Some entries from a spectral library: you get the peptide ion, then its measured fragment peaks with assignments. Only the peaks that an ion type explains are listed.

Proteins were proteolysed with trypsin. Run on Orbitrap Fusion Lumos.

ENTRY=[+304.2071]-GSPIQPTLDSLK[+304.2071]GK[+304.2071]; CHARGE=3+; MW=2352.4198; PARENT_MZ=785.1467
m/z (Th)	Abundance [%]	label
305.22	22	cleaved tag
339.20	17	int PIQ
362.24	22	b1
421.27	17	a2
427.22	10	int PTLD
449.27	67	b2
451.32	35	y1
470.83	17	y3(2+)
508.34	51	y2
527.37	10	y4(2+)
570.88	49	y5(2+)
631.41	19	a4
659.41	59	b4
684.94	7	y7(2+)
787.46	100	b5
839.51	16	y10-17(2+)
923.55	7	b12(2+)
940.65	15	y3
953.09	12	y12(2+)
953.59	22	y12(2+) iso1
1140.76	11	y5
1213.68	26	b9
1255.79	12	y6
1566.97	32	y9
ID confidence: near certain

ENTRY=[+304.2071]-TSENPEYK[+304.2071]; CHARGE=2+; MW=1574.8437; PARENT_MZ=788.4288
m/z (Th)	Abundance [%]	label
305.22	16	cleaved tag
378.27	5	a1
406.26	30	b1
451.32	44	y1
493.30	14	b2
594.34	8	a3
604.33	3	b3-18
614.38	42	y2
622.34	36	b3
708.39	14	a4
718.37	3	b4-18
736.38	88	b4
743.42	6	y3
779.42	16	precursor-18(2+)
779.92	18	precursor-17(2+)
822.47	4	y4-18
833.43	6	b5
840.48	100	y4
934.48	9	a6
937.50	5	y5-17
945.45	3	b6-17
954.52	23	y5
962.48	36	b6
1083.57	8	y6
1097.54	11	a7
1125.54	22	b7
1170.60	19	y7
ID confidence: near certain

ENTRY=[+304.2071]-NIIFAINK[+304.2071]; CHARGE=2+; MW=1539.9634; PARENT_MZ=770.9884
m/z (Th)	Abundance [%]	label
261.16	3	int IF
305.21	30	cleaved tag
332.20	3	int IFA
391.26	7	a1
419.26	81	b1
445.28	3	int IIFA
451.32	38	y1
504.35	36	a2
532.34	96	b2
548.34	7	y2-17
565.36	72	y2
617.43	13	a3
645.42	100	b3
678.45	46	y3
749.48	44	y4
761.98	5	precursor-18(2+)
762.47	19	precursor-17(2+)
764.50	12	a4
792.49	66	b4
835.53	6	a5
846.50	4	b5-17
863.53	81	b5
879.53	5	y5-17
896.55	67	y5
948.62	6	a6
976.61	46	b6
992.61	4	y6-17
1009.64	35	y6
1062.67	3	a7
1090.66	16	b7
1122.72	14	y7
ID confidence: near certain